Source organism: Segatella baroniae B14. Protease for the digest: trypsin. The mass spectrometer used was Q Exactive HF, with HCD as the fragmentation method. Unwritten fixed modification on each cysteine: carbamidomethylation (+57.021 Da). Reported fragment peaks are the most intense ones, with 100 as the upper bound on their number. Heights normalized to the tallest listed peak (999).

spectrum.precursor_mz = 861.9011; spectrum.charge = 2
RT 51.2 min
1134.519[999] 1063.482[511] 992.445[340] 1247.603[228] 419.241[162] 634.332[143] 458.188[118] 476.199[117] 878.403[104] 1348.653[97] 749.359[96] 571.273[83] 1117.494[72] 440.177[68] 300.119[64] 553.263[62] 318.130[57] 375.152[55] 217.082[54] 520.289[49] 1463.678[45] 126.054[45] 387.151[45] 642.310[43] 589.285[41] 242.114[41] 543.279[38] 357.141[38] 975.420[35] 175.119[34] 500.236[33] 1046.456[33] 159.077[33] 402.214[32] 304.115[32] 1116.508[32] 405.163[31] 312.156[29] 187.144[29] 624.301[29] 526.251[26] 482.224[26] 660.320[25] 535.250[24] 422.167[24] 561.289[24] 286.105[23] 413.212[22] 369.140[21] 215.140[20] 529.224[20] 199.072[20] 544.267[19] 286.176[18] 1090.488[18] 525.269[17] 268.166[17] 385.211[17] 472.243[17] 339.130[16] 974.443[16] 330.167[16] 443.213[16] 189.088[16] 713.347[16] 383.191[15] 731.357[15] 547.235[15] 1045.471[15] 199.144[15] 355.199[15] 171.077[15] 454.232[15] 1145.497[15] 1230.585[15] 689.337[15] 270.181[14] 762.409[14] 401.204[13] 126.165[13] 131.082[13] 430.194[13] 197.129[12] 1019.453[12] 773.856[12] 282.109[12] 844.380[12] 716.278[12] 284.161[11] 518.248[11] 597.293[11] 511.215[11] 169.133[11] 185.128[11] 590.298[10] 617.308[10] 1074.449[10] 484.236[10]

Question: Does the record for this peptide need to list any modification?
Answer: No.

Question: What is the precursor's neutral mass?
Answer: The neutral mass is 1721.788 Da, from (m/z − 1.00728) × 2.

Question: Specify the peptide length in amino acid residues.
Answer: It contains 16 residues.

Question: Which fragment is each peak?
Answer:
175.119,y1
419.241,y3
520.289,y4
634.332,y5
749.359,y6
878.403,y7
992.445,y8
1063.482,y9
1134.519,y10
1247.603,y11
624.301,y11++
1348.653,y12
1463.678,y13
159.077,b2
375.152,b4
476.199,b5
589.285,b6
660.320,b7
731.357,b8
974.443,b10
402.214,y3-NH3
617.308,y5-NH3
975.420,y8-NH3
1045.471,y9-H2O
1046.456,y9-NH3
1116.508,y10-H2O
1117.494,y10-NH3
1230.585,y11-NH3
773.856,y14-H2O++
242.114,b3-H2O
357.141,b4-H2O
458.188,b5-H2O
571.273,b6-H2O
642.310,b7-H2O
713.347,b8-H2O
131.082,a2
561.289,a6
171.077,int(ST-H2O)
185.128,int(IA)
187.144,int(TI-CO)
189.088,int(ST)
197.129,int(TI-H2O)
199.072,int(TD-H2O)
215.140,int(TI)
217.082,int(TD)
268.166,int(TIA-H2O)
286.105,int(STD-H2O)
286.176,int(TIA)
300.119,int(TDT-H2O)
304.115,int(STD)
312.156,int(DTI-H2O)
318.130,int(TDT)
330.167,int(DTI)
401.204,int(DTIA)
405.163,int(STDT)

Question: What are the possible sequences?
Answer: ASTDTIAANEDNTPFR
Est. probability: 99%

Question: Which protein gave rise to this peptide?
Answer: DUF4301 domain-containing protein (PBR_1929, D8DWA1), residues 237 to 252.

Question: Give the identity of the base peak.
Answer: The ion y10 accounts for m/z 1134.519: the last 10 residues (AANEDNTPFR), charge 1+.